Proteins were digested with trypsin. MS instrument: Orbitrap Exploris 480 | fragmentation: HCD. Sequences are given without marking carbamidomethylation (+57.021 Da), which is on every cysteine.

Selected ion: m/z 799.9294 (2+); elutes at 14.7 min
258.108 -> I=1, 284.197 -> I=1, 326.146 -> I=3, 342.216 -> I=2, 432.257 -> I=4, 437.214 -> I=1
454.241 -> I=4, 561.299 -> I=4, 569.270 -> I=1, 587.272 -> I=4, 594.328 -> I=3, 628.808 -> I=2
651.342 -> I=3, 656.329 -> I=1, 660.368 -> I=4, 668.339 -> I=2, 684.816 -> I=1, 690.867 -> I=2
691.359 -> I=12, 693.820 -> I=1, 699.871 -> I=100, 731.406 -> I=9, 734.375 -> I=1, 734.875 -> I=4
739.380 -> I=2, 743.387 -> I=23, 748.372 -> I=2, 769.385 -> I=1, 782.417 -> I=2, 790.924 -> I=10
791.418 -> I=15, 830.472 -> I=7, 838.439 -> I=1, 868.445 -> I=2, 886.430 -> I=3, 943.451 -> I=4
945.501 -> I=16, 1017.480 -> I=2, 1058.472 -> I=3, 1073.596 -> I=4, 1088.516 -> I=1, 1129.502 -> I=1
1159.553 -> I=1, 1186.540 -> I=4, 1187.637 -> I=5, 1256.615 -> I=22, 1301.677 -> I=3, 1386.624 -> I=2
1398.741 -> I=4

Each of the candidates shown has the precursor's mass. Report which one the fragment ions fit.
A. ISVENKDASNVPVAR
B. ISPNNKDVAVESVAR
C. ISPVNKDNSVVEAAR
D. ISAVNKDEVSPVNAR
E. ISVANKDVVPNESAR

B fits best.

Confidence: confident
Interpreted peaks:
  432.257 y4
  561.299 y5
  660.368 y6
  731.406 y7
  830.472 y8
  945.501 y9
  1073.596 y10
  1187.637 y11
  594.328 y11 2+
  1301.677 y12
  651.342 y12 2+
  1398.741 y13
  699.871 y13 2+
  743.387 y14 2+
  769.385 b7
  690.867 y13-H2O 2+
  691.359 y13-NH3 2+
  734.375 y14-H2O 2+
  734.875 y14-NH3 2+
  790.924 precursor-H2O 2+
  791.418 precursor-NH3 2+
  326.146 int. PNN
  454.241 int. PNNK
  569.270 int. PNNKD
  668.339 int. PNNKDV